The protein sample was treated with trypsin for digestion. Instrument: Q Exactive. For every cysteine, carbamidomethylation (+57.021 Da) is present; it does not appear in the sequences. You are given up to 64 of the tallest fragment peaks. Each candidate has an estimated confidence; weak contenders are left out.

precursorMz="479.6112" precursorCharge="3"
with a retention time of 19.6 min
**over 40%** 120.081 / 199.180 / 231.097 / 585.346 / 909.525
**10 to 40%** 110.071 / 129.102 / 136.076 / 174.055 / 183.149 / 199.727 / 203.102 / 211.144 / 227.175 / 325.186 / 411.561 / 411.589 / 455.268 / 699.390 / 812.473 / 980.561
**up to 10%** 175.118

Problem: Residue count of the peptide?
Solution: 13 amino acid residues.

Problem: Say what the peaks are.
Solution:
  175.118 y_1
  183.149 int PL-CO
  199.180 a_2
  203.102 int TE-CO
  211.144 int PL
  227.175 b_2
  231.097 int TE
  325.186 int PLN
  455.268 y_8^2
  585.346 y_5
  699.390 y_6
  812.473 y_7
  909.525 y_8
  980.561 y_9

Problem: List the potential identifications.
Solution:
1) LLTEAPLNPKANR 99%

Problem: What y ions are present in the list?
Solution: y1, y5, y6, y7, y8 and y9.